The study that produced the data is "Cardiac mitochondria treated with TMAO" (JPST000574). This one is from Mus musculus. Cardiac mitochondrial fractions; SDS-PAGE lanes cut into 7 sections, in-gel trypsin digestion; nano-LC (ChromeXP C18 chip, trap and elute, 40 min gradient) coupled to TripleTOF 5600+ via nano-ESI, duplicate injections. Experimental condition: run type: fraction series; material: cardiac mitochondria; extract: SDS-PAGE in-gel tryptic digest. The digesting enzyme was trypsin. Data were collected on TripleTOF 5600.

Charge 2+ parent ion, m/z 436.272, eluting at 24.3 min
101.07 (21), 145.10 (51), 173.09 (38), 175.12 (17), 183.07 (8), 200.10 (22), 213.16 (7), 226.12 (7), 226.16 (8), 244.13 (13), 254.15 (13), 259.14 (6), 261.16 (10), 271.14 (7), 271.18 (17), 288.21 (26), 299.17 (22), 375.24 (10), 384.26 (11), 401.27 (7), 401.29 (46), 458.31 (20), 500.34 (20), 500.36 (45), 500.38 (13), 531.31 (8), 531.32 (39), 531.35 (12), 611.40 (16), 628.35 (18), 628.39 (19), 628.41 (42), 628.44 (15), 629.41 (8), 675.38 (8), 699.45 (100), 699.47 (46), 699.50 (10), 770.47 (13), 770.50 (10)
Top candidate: TAAQVLIR (prob. 99%)
PTMs: none | Calculated mass: 870.5287 Da | Matched intensity: 59% | Protein match: aldose reductase (Akr1b10, Q8BIV6) | Protein positions: 244-251 | Protein's organism: Mus musculus | Stretches of unproven order: none
Assignments:
101.07 21 ?
145.10 51 a2
173.09 38 b2
175.12 17 y1
183.07 8 ?
200.10 22 AQ internal
213.16 7 VL internal
226.12 7 b3-H2O
226.16 8 ?
244.13 13 b3
254.15 13 ?
259.14 6 ?
261.16 10 ?
271.14 7 ?
271.18 17 y2-NH3
288.21 26 y2
299.17 22 AQV internal
375.24 10 ?
384.26 11 y3-NH3
401.27 7 ?
401.29 46 y3
458.31 20 ?
500.34 20 ?
500.36 45 y4
500.38 13 ?
531.31 8 ?
531.32 39 ?
531.35 12 ?
611.40 16 y5-NH3
628.35 18 ?
628.39 19 ?
628.41 42 y5
628.44 15 ?
629.41 8 ?
675.38 8 ?
699.45 100 y6
699.47 46 ?
699.50 10 ?
770.47 13 ?
770.50 10 y7